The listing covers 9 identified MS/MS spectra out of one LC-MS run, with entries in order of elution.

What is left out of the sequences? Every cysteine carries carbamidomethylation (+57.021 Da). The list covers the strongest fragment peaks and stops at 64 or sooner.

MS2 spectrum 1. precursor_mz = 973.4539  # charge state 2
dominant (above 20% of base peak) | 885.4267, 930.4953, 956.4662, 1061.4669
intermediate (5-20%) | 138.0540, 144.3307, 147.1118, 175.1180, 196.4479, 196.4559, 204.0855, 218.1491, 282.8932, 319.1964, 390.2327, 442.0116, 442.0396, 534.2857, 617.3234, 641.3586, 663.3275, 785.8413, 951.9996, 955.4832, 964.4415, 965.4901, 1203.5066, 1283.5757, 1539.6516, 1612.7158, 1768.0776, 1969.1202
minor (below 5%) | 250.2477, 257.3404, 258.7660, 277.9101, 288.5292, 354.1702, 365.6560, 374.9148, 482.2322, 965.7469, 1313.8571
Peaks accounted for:
  147.1118 y1
  218.1491 y2
  319.1964 y3
  390.2327 y4
  534.2857 y6
  663.3275 y7
  1061.4669 y11
  641.3586 b5
  885.4267 b7
  1283.5757 b11
  964.4415 p-H2O^2
Likeliest peptide: ILREEEDPGEDEGSATAK
Chance of being right: 0.90
Monoisotopic mass: 1944.8912 Da
Precursor mass error: +1.0 ppm
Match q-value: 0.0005

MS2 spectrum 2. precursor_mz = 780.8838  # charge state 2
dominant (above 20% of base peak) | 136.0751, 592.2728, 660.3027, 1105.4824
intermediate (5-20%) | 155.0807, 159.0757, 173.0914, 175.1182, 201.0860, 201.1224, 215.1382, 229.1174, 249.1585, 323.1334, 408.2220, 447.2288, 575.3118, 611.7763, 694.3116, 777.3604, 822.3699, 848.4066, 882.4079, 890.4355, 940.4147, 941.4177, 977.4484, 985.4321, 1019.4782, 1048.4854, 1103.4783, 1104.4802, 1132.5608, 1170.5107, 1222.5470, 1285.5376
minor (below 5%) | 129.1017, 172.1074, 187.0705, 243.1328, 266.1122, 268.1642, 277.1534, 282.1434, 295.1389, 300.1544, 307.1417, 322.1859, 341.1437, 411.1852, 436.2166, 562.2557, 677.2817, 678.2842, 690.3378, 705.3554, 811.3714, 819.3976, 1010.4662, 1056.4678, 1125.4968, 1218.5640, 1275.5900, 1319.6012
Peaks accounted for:
  307.1417 y2
  592.2728 y5
  705.3554 y6
  819.3976 y7
  890.4355 y8
  1019.4782 y9
  1132.5608 y10
  229.1174 b2
  300.1544 b3
  129.1017 y1-H2O
  282.1434 b3-H2O
  411.1852 b4-H2O
  201.1224 a2
Likeliest peptide: EVAELEANLPSTCK
Chance of being right: 0.90
Monoisotopic mass: 1559.7501 Da
Precursor mass error: +1.9 ppm
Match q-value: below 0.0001
Another precursor seems to contribute: YLDNAYQQDEFR [z=2] - y1 175.1182, b2 277.1534, y2 322.1859, y5 694.3116, y6 822.3699, y7 985.4321, y8 1056.4678, y9 1170.5107, y10 1285.5376

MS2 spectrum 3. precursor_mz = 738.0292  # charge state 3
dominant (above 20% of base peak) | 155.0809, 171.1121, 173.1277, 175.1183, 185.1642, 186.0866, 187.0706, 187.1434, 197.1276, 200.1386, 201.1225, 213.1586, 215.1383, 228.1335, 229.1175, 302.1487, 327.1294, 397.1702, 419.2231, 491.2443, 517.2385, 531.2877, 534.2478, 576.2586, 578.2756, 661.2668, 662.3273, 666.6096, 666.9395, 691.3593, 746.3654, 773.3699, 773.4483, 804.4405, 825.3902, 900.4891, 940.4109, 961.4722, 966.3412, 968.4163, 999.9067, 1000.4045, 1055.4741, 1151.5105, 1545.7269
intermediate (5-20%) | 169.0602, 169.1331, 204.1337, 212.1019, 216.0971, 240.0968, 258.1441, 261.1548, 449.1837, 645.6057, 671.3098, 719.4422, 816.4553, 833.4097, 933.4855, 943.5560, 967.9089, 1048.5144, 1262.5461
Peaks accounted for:
  491.2443 y4
  578.2756 y5
  691.3593 y6
  804.4405 y7
  933.4855 y8
  1048.5144 y9
  187.0706 b2
  258.1441 y2-H2O
  169.0602 b2-H2O
  397.1702 b4-H2O
  833.4097 b8-H2O
  961.4722 b9-H2O
Likeliest peptide: EGLDVSHIQGQDELLSSQEK
Chance of being right: 0.90
Monoisotopic mass: 2211.0655 Da
Precursor mass error: +0.1 ppm
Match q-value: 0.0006

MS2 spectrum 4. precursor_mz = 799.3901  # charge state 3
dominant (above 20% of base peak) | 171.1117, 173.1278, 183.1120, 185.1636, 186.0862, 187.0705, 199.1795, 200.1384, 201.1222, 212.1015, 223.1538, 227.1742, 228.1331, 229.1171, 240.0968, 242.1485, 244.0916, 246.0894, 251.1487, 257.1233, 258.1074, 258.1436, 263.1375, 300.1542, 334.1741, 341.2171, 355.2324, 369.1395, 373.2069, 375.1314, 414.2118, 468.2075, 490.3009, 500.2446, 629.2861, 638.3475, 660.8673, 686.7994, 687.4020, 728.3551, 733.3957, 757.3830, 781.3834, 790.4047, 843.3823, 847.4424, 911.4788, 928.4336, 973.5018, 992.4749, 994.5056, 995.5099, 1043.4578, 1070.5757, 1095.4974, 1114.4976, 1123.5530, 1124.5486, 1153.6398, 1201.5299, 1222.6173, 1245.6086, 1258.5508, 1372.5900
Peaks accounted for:
  500.2446 y4
  629.2861 y5
  728.3551 y6
  928.4336 y8
  1043.4578 y9
  1114.4976 y10
  1201.5299 y11
  1258.5508 y12
  1372.5900 y13
  686.7994 y13^2
  843.3823 y16^2
  227.1742 b2
  355.2324 b3
  911.4788 b8
  258.1436 y2-H2O
  781.3834 y7-H2O
  199.1795 a2
  300.1542 int(VEA)
Likeliest peptide: LLQQEVEAINGSADEAVEHSEK
Chance of being right: 0.99
Monoisotopic mass: 2395.1503 Da
Precursor mass error: -0.8 ppm
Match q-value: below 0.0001
Another precursor seems to contribute: MNEVEFNPQFVSR [z=2] - b2 246.0894, b3 375.1314, y6 733.3957, y7 847.4424, y8 994.5056, y9 1123.5530, y10 1222.6173

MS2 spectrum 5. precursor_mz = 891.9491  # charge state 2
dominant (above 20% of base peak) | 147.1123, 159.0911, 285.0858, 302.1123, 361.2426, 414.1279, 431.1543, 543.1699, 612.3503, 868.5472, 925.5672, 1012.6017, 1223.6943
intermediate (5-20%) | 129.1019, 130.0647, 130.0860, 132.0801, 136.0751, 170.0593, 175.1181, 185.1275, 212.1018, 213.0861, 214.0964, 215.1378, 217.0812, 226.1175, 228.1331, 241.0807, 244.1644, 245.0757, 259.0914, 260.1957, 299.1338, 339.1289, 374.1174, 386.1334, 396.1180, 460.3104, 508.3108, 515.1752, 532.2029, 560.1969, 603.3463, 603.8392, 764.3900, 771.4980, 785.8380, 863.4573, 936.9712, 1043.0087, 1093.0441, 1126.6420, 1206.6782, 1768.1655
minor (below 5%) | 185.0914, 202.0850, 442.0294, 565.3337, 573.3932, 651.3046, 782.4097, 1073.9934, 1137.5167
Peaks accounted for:
  147.1123 y1
  260.1957 y2
  361.2426 y3
  460.3104 y4
  573.3932 y5
  771.4980 y7
  868.5472 y8
  925.5672 y9
  1012.6017 y10
  1126.6420 y11
  1223.6943 y12
  612.3503 y12^2
  302.1123 b2
  431.1543 b3
  560.1969 b4
  129.1019 y1-H2O
  130.0860 y1-NH3
  1206.6782 y12-NH3
  603.3463 y12-H2O^2
  603.8392 y12-NH3^2
  532.2029 a4
  212.1018 int(PN)
  215.1378 int(TL)
  217.0812 int(DE-CO)
  241.0807 int(EE-H2O)
  245.0757 int(DE)
  259.0914 int(EE)
  299.1338 int(PNS)
  374.1174 int(DEE)
  508.3108 int(PPTLV)
  159.0911 immonium W
Likeliest peptide: WDEEPNSGPPTLVTLK
Chance of being right: 0.99
Monoisotopic mass: 1781.8836 Da
Precursor mass error: +0.0 ppm
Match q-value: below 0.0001

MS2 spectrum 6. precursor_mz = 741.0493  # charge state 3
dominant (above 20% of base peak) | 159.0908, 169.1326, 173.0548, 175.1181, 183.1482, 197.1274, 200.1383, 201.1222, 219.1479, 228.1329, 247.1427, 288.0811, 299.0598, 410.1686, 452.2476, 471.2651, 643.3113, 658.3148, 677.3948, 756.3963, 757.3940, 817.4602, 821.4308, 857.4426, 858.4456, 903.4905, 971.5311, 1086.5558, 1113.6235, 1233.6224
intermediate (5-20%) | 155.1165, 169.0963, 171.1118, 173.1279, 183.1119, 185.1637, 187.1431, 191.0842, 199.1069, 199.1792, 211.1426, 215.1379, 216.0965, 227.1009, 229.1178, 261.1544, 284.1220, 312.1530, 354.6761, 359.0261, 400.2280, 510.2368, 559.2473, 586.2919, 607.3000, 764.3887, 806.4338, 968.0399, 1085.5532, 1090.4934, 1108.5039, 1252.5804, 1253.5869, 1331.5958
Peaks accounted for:
  173.1279 y3^2
  677.3948 y6
  806.4338 y7
  903.4905 y8
  452.2476 y8^2
  1113.6235 y10
  173.0548 b2
  288.0811 b3
  1108.5039 b10
  1090.4934 b10-H2O
Likeliest peptide: DGDPVICHTLPLPEGFQVVK
Chance of being right: 0.90
Monoisotopic mass: 2220.1249 Da
Precursor mass error: +0.5 ppm
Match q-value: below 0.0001
Another precursor seems to contribute: VFFDITIGDAPAGR [z=2] - y1 175.1181, b2 247.1427, y4 400.2280, y5 471.2651, y6 586.2919, y7 643.3113, y8 756.3963, y9 857.4426, y11 1085.5532

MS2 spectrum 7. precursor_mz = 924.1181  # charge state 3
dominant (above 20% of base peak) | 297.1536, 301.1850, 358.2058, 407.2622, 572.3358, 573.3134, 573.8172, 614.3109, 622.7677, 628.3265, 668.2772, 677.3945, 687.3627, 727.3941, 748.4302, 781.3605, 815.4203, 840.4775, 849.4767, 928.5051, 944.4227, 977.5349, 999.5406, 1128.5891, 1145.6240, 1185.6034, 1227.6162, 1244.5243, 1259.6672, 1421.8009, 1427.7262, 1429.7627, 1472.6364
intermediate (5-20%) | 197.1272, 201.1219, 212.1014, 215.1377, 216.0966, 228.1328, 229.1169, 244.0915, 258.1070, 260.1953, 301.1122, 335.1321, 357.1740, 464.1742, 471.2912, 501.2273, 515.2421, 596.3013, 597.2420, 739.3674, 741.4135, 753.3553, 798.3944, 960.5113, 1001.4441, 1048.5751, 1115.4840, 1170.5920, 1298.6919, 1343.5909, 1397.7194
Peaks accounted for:
  301.1850 y3
  358.2058 y4
  471.2912 y5
  572.3358 y6
  687.3627 y7
  815.4203 y8
  928.5051 y9
  999.5406 y10
  1128.5891 y11
  1185.6034 y12
  1298.6919 y13
  1427.7262 y14
  597.2420 b5
  668.2772 b6
  781.3605 b7
  944.4227 b8
  1001.4441 b9
  501.2273 b9^2
  1115.4840 b10
  1244.5243 b11
  622.7677 b11^2
  1343.5909 b12
  1472.6364 b13
  798.3944 y8-NH3
  197.1272 int(TL-H2O)
  201.1219 int(ID-CO)
  212.1014 int(GPG)
  215.1377 int(TL)
  216.0966 int(NE-CO)
  229.1169 int(ID)
  244.0915 int(NE)
  258.1070 int(GEA)
  301.1122 int(GNE)
  335.1321 int(YGN)
  357.1740 int(LQD)
  464.1742 int(YGNE)
Likeliest peptide: HIDCAAIYGNEVEIGEALQDTLGPGK
Chance of being right: 0.99
Monoisotopic mass: 2769.3280 Da
Precursor mass error: +1.6 ppm
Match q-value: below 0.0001

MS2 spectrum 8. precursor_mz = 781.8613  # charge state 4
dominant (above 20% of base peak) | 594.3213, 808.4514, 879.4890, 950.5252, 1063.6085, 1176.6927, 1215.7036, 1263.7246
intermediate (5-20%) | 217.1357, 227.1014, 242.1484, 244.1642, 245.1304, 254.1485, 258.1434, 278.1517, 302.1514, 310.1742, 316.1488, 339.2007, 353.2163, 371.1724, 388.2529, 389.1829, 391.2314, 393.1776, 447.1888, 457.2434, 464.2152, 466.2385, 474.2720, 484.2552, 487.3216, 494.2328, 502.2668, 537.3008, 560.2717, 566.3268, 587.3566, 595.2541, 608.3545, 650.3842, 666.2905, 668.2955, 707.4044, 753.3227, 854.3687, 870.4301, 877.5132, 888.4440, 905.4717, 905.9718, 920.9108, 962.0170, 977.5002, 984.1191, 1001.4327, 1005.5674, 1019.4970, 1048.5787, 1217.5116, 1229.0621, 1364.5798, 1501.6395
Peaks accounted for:
  278.1517 y2
  393.1776 y3
  464.2152 y4
  595.2541 y5
  666.2905 y6
  753.3227 y7
  854.3687 y8
  1001.4327 y9
  1217.5116 y11
  1364.5798 y12
  1501.6395 y13
  920.9108 y16^2
  1229.0621 y21^2
  984.1191 y26^3
  668.2955 b7
  977.5002 b10
  447.1888 y4-NH3
Likeliest peptide: SSGDLAHPLVFCPELHFSEFTSAMADMK
Chance of being right: 0.99
Monoisotopic mass: 3123.4140 Da
Precursor mass error: +0.7 ppm
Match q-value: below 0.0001

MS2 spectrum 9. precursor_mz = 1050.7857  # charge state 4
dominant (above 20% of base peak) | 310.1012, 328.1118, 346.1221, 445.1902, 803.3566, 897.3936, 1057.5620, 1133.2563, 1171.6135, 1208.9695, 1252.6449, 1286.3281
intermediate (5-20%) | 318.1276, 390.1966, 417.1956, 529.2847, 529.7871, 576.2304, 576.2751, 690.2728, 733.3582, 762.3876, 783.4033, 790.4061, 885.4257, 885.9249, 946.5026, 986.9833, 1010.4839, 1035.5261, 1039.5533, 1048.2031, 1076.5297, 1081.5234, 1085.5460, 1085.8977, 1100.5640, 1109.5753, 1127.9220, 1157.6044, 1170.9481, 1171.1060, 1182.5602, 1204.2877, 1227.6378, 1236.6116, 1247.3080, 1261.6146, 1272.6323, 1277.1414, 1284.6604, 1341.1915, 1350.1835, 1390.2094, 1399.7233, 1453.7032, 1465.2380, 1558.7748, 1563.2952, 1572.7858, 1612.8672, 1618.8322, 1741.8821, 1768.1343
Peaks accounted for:
  390.1966 y3
  576.2751 y4
  790.4061 y6
  1057.5620 y9
  529.2847 y9^2
  946.5026 y16^2
  1085.5460 y18^2
  1465.2380 y25^2
  1048.2031 y27^3
  1085.8977 y28^3
  1109.5753 y29^3
  1133.2563 y30^3
  1170.9481 y31^3
  1252.6449 y33^3
  346.1221 b3
  445.1902 b4
  576.2304 b5
  690.2728 b6
  803.3566 b7
  1039.5533 y9-H2O
  1076.5297 y18-H2O^2
  328.1118 b3-H2O
  318.1276 a3
  417.1956 a4
  529.7871 y9^2 isotope
Likeliest peptide: (+42.01)-SSEVMNIAALGRPFTLGMLYDAHRDELIPGLTLWDQK
Chance of being right: 0.90
Monoisotopic mass: 4199.1184 Da
Precursor mass error: -1.1 ppm
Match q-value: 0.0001

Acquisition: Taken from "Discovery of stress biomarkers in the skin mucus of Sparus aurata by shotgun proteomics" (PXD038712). The sample was sourced from Sparus aurata. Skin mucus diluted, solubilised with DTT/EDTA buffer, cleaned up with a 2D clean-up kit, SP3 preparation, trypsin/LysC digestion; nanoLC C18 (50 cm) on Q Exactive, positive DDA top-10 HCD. Sample details: material: skin mucus; treatment: hypoxia. The proteins were cleaved with trypsin. Instrument used: Q Exactive.